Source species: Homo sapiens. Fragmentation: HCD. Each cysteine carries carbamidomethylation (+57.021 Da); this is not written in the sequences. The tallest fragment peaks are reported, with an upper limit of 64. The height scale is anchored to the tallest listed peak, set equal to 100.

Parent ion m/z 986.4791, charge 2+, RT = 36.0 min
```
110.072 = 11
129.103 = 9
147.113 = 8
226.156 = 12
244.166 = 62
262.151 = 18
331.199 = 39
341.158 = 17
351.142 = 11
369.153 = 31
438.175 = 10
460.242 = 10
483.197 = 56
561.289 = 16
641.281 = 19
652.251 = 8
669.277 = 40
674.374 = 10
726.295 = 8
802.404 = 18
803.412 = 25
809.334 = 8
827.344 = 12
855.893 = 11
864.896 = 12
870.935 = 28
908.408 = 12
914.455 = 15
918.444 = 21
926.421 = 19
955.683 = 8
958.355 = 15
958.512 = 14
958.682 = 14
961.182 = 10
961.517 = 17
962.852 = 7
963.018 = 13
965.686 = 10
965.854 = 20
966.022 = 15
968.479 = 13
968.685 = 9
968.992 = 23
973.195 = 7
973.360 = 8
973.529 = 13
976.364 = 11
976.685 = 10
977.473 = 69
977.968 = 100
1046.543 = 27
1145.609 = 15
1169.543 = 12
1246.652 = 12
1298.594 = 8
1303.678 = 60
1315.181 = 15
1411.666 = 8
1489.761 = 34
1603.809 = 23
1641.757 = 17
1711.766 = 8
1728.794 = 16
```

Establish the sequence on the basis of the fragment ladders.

Precursor m/z = 986.4791, charge = 2+, neutral mass = 1970.944 Da.

y ladder, read from the C-terminal end, beginning with water plus a proton (19.018):
y1 147.113: +128.095 = K
y2 244.166: +97.053 = P
y3 331.199: +87.033 = S
y4 460.242: +129.043 = E
y5 561.289: +101.047 = T
y6 674.374: +113.085 = L/I
y7 803.412: +129.038 = E
y8 918.444: +115.032 = D
y9 1046.543: +128.099 = K
y10 1145.609: +99.066 = V
y11 1246.652: +101.043 = T
y12 1303.678: +57.026 = G
y13 1489.761: +186.083 = W
y14 1603.809: +114.048 = N
Remaining mass between the last y ion and MH+: 368.14 = a stretch of undetermined residues

b series, reading in from the N-terminus, initial value a proton (1.007):
b(n) 369.153: +368.146 = a stretch of undetermined residues
b(n) 483.197: +114.044 = N
b(n) 669.277: +186.080 = W
b(n) 726.295: +57.018 = G
b(n) 827.344: +101.049 = T
b(n) 926.421: +99.077 = V
b(n) 1169.543: +243.122 = perhaps D + K, or R + S (order unknown)
b(n) 1411.666: +242.123 = perhaps E + L/I, or K + N (order unknown)
b(n) 1641.757: +230.091 = perhaps E + T, or M + V (order unknown)
b(n) 1728.794: +87.037 = S
What is left from the last b ion to MH+ less water: 225.15 = perhaps K + P (order unknown)

Putting the steps together: (368.146 Da)NWGTVKDELTESPK. This is not a full sequence. Any L could be I.

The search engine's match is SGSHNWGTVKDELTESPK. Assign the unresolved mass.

Gap 368.146 -> SGSH (368.144)
Total: 1970.933 Da calculated, 1970.944 Da from the precursor.

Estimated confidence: confident
Labelled peaks:
147.113  y1 +K
244.166  y2 +P
331.199  y3 +S
460.242  y4 +E
561.289  y5 +T
674.374  y6 +L
803.412  y7 +E
918.444  y8 +D
1046.543  y9 +K
1145.609  y10 +V
1246.652  y11 +T
1303.678  y12 +G
1489.761  y13 +W
1603.809  y14 +N
802.404  y14++
870.935  y15++ +H
914.455  y16++ +S
369.153  b4
483.197  b5 +N
669.277  b6 +W
726.295  b7 +G
827.344  b8 +T
926.421  b9 +V
1169.543  b11 +KD
1411.666  b13 +EL
1641.757  b15 +TE
1728.794  b16 +S
864.896  b16++
129.103  y1-H2O
226.156  y2-H2O
351.142  b4-H2O
652.251  b6-NH3
809.334  b8-H2O
908.408  b9-H2O
641.281  b12-NH3++
1711.766  b16-NH3
855.893  b16-H2O++
341.158  a4
977.473  p-H2O++
977.968  p-NH3++
110.072  imm(H)